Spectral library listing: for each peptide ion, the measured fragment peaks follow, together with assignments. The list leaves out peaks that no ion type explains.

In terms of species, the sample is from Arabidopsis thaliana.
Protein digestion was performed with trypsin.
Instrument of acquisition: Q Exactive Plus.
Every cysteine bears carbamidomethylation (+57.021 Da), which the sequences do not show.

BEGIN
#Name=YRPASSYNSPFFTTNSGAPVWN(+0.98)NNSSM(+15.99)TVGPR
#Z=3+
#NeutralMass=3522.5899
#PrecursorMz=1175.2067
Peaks
(120.080,25)[immonium F] (136.075,6)[immonium Y] (159.091,30)[immonium W] (169.132,39)[internal PV-CO] (175.118,11)[y1] (185.092,7)[internal SP]
(197.126,26)[internal PV] (202.080,7)[internal NS] (217.131,11)[internal PF-CO] (245.125,12)[internal PF] (272.171,18)[y2] (303.145,34)[b2-NH3]
(320.171,33)[b2] (329.188,100)[y3] (392.197,9)[internal PFF] (428.256,15)[y4] (498.228,6)[internal PVWN(+0.98)] (529.308,18)[y5]
(562.258,7)[b10++] (575.291,7)[b5] (676.335,7)[y6] (690.295,21)[y12++] (756.366,11)[y14-CH4SO++] (759.848,7)[b13++]
(763.381,20)[y7] (779.353,10)[y14-H2O++] (779.845,13)[y14-NH3++] (788.364,61)[y14++] (823.892,7)[y15++] (825.375,14)[b7]
(850.402,30)[y8] (930.422,7)[b17-H2O++] (930.907,7)[b17-NH3++] (939.426,28)[b8] (964.445,15)[y9] (966.429,18)[b18-NH3++]
(974.928,8)[b18++] (998.465,10)[a9] (1008.450,13)[b9-H2O] (1026.460,45)[b9] (1078.486,25)[y10] (1129.517,22)[y11-CH4SO]
(1192.536,19)[y22-NH3++] (1193.512,51)[y11] (1242.575,8)[a11] (1270.585,25)[b11] (1362.588,7)[y12-NH3] (1379.596,44)[y12]
(1389.655,7)[a12] (1417.652,28)[b12] (1518.693,13)[b13] (1557.705,7)[y14-H2O] (1558.714,8)[y14-NH3] (1575.715,74)[y14]
(1619.740,6)[b14] (1639.773,6)[y16-CH4SO] (1703.754,7)[y16] (1948.893,21)[b18]
END
Est. probability: 0.90

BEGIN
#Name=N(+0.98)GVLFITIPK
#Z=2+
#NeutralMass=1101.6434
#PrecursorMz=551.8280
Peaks
(120.081,25)[immonium F] (129.102,29)[y1-H2O] (130.086,6)[y1-NH3] (145.059,8)[a2] (147.111,14)[y1] (156.028,2)[b2-NH3]
(157.096,1)[internal GV] (173.055,22)[b2] (183.149,2)[internal IP-CO] (185.163,10)[internal VL-CO] (187.144,7)[internal IT-CO] (197.126,5)[internal IT-H2O]
(211.142,2)[internal IP] (213.159,8)[internal VL] (215.136,6)[internal IT] (226.153,14)[y2-H2O] (233.164,14)[internal LF-CO] (244.127,30)[a3]
(244.163,100)[y2] (254.109,1)[b3-H2O] (261.157,17)[internal LF] (270.180,1)[internal GVL] (272.123,67)[b3] (357.247,10)[y3]
(362.206,14)[internal FIT] (367.199,1)[b4-H2O] (374.240,5)[internal LFI] (385.202,6)[b4] (458.291,17)[y4] (475.287,17)[internal LFIT]
(532.276,4)[b5] (571.372,26)[y5] (718.449,36)[y6] (831.528,31)[y7]
END
Est. probability: 0.98

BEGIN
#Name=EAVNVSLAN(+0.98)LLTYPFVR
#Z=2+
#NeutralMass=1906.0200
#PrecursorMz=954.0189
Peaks
(102.055,12)[a1] (120.080,66)[immonium F] (136.075,45)[immonium Y] (143.118,7)[internal AV-CO] (157.132,5)[internal LA-CO] (171.111,15)[internal AV]
(173.092,16)[a2] (173.127,7)[internal SL-CO] (175.119,50)[y1] (185.128,10)[internal LA] (186.124,26)[internal VN-CO] (187.144,5)[internal LT-CO]
(199.180,17)[internal LL-CO] (201.086,60)[b2] (201.122,19)[internal SL] (214.116,53)[internal VN] (215.139,6)[internal LT] (227.176,7)[internal LL]
(229.118,5)[internal N(+0.98)L] (282.144,12)[b3-H2O] (283.140,15)[internal NVS-H2O] (285.153,16)[internal AVN] (300.153,28)[b3] (301.152,6)[internal NVS]
(313.186,7)[internal VNV] (342.202,5)[internal N(+0.98)LL] (384.223,11)[internal AVNV] (386.202,5)[a4] (396.180,21)[b4-H2O] (397.172,14)[b4-NH3]
(414.195,48)[b4] (485.270,18)[a5] (495.260,24)[b5-H2O] (496.242,18)[b5-NH3] (501.282,6)[y4-NH3] (513.267,19)[b5]
(518.313,60)[y4] (582.293,11)[b6-H2O] (600.293,7)[b6] (681.376,27)[y5] (695.365,6)[b7-H2O] (713.380,6)[b7]
(782.419,35)[y6] (784.432,6)[b8] (895.501,35)[y7] (1008.571,53)[y8] (1123.602,75)[y9] (1194.648,97)[y10]
(1307.722,37)[y11] (1394.781,100)[y12] (1493.844,5)[y13] (1607.876,6)[y14]
END
Est. probability: 0.99